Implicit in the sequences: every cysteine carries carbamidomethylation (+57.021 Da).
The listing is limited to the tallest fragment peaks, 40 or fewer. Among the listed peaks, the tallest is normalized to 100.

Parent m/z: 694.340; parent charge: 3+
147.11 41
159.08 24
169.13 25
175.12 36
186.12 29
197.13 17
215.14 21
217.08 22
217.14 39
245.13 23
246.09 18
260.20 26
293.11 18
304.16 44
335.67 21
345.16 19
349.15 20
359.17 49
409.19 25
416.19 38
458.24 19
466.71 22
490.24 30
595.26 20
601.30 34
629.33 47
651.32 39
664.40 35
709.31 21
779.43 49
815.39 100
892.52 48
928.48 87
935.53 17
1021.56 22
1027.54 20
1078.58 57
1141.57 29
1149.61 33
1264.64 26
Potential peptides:
1) RSGDGKSEDAGELDFSGLLK | 0.99
Share of listed intensity explained: 40%; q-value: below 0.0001; Protein: Myosin-binding protein C, fast-type (Mybpc2, Q5XKE0)
Matched peaks:
147.11 41 y1
159.08 24 ?
169.13 25 ?
175.12 36 ?
186.12 29 ?
197.13 17 ?
215.14 21 ?
217.08 22 ?
217.14 39 ?
245.13 23 ?
246.09 18 ?
260.20 26 y2
293.11 18 ?
304.16 44 ?
335.67 21 b7-H2O²⁺
345.16 19 ?
349.15 20 ?
359.17 49 ?
409.19 25 b8²⁺
416.19 38 b4
458.24 19 ?
466.71 22 b9²⁺
490.24 30 ?
595.26 20 b12²⁺
601.30 34 b6
629.33 47 ?
651.32 39 ?
664.40 35 y6
709.31 21 b14²⁺
779.43 49 y7
815.39 100 ?
892.52 48 y8
928.48 87 ?
935.53 17 ?
1021.56 22 y9
1027.54 20 ?
1078.58 57 y10
1141.57 29 ?
1149.61 33 y11
1264.64 26 y12
Looks chimeric with: IMNVIGEPIDER/2 at m/z 693.36, with 175.12 y1, 245.13 b2, 304.16 y2, 359.17 b3, 458.24 b4, 629.33 y5, 815.39 y7, 928.48 y8, 1027.54 y9

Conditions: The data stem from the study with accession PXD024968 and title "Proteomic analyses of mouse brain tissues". Sampled organism(s): Mus musculus. Protease: trypsin. Acquired on Q Exactive HF with HCD.